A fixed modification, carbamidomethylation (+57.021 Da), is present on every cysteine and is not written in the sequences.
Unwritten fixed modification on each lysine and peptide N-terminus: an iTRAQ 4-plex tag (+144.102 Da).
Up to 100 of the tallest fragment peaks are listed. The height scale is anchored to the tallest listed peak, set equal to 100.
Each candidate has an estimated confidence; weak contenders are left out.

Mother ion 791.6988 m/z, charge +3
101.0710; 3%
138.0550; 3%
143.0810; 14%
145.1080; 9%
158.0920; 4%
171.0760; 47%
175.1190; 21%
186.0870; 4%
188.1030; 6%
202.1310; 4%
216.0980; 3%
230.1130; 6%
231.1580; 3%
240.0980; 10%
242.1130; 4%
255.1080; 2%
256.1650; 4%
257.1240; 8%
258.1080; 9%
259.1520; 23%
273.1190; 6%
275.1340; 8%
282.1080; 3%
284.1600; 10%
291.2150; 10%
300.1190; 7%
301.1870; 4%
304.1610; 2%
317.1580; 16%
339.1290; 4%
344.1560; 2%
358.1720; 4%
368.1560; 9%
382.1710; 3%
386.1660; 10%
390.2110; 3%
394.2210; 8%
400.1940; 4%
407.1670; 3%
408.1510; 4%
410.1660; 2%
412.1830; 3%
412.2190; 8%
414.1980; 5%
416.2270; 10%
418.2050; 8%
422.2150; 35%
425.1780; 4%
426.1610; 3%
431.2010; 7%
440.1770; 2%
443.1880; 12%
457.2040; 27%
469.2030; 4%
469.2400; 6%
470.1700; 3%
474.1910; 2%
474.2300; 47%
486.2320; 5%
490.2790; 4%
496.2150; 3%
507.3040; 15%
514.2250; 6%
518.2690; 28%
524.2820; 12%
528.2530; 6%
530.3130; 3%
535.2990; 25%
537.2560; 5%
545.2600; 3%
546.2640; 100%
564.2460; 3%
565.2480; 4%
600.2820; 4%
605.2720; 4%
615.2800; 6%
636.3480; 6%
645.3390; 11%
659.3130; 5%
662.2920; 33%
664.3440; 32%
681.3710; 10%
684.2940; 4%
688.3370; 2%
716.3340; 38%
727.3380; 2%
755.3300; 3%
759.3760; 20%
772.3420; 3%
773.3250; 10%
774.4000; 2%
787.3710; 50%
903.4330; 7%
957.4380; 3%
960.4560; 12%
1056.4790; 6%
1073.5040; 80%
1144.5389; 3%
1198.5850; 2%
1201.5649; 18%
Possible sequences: {"GDTGAP[Oxidation]GAP[Oxidation]GSQGAP[Oxidation]GLQGMP[Oxidation]GER": "75%"}
Neutral mass: 2372.075 Da
Fragment annotation: 546.2640 is b5, 1073.5040 is y10, 787.3710 is b8, 171.0760 is int. P[Oxidation]G, 474.2300 is y4, 716.3340 is b7, 662.2920 is y6, 518.2690 is a5, 457.2040 is y4-NH3, 175.1190 is y1, 759.3760 is a8, 1201.5649 is y12, 317.1580 is b2, 143.0810 is int. P[Oxidation]G-CO, 443.1880 is int. P[Oxidation]GSQG, 960.4560 is y9, 284.1600 is int. P[Oxidation]GL, 386.1660 is int. P[Oxidation]GSQ, 773.3250 is y7-NH3, 240.0980 is int. P[Oxidation]GS-H2O, 258.1080 is int. P[Oxidation]GS, 145.1080 is cleaved tag, 412.2190 is int. P[Oxidation]GLQ, 257.1240 is int. QGA, 418.2050 is b3, 300.1190 is int. P[Oxidation]GE, 903.4330 is y8, 273.1190 is int. GSQ, 188.1030 is int. SQ-CO, 230.1130 is int. TGA, 1056.4790 is y10-NH3, 469.2400 is int. P[Oxidation]GLQG, 514.2250 is int. P[Oxidation]GSQGA, 528.2530 is b5-H2O, 659.3130 is b6, 537.2560 is y10²⁺, 242.1130 is int. GAP[Oxidation], 600.2820 is int. P[Oxidation]GLQGM, 186.0870 is int. QG, 202.1310 is b1, 605.2720 is y5, 158.0920 is y1-NH3, 400.1940 is b3-H2O, 412.1830 is int. P[Oxidation]GAP[Oxidation]G, 1144.5389 is y11, 282.1080 is int. P[Oxidation]GE-H2O, 216.0980 is int. SQ, 101.0710 is Q immonium, 957.4380 is b10, 390.2110 is a3, 772.3420 is y7-H2O, 304.1610 is y2, 255.1080 is int. GSQ-H2O, 344.1560 is y3-NH3, 688.3370 is a7

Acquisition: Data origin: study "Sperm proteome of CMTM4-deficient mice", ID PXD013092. Sample source (organism): Mus musculus. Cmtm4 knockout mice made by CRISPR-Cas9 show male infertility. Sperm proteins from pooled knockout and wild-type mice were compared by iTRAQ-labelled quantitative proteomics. Recorded for this sample: material: sperm; itraq mix: Cmtm4 knockout and wild type. Proteins were digested with trypsin. MS instrument: Q Exactive.